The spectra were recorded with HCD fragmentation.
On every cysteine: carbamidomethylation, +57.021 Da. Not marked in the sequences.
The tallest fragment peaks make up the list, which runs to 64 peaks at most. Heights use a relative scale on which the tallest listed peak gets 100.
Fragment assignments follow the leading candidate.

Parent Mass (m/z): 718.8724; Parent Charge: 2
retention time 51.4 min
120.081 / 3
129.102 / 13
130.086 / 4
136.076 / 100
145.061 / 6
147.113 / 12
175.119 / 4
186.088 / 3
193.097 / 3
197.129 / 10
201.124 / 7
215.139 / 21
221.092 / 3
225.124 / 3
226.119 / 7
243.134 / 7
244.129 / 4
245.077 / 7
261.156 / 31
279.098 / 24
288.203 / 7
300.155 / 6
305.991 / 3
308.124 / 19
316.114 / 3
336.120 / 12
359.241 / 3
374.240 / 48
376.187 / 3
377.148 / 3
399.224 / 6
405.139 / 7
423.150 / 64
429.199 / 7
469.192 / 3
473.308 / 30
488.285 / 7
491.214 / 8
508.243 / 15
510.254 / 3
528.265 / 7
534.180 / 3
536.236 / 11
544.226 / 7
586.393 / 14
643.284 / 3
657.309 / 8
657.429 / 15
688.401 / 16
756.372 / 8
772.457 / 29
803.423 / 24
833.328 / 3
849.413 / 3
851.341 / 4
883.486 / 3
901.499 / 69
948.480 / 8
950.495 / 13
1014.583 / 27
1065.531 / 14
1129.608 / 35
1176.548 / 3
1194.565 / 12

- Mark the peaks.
  147.113 y1 | 261.156 y2 | 374.240 y3 | 473.308 y4 | 586.393 y5 | 657.429 y6 | 772.457 y7 | 901.499 y8 | 1014.583 y9 | 1129.608 y10 | 145.061 b2 | 308.124 b3 | 423.150 b4 | 536.236 b5 | 851.341 b8 | 129.102 y1-H2O | 130.086 y1-NH3 | 244.129 y2-NH3 | 883.486 y8-H2O | 405.139 b4-H2O | 833.328 b8-H2O | 508.243 a5 | 193.097 int. GY-CO | 215.139 int. IE-CO | 221.092 int. GY | 225.124 int. IE-H2O | 243.134 int. IE | 245.077 int. ED | 279.098 int. YD | 300.155 int. DAL | 316.114 int. EDA | 336.120 int. GYD | 399.224 int. DALV | 429.199 int. IEDA | 136.076 imm Y

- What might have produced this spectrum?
  SGYDIEDALVLNK - high

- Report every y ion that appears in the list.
  y1, y2, y3, y4, y5, y6, y7, y8, y9 and y10.

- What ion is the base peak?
  m/z 136.076 is assigned as imm Y, that is, the immonium ion of tyrosine.

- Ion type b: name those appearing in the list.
  b2, b3, b4, b5 and b8.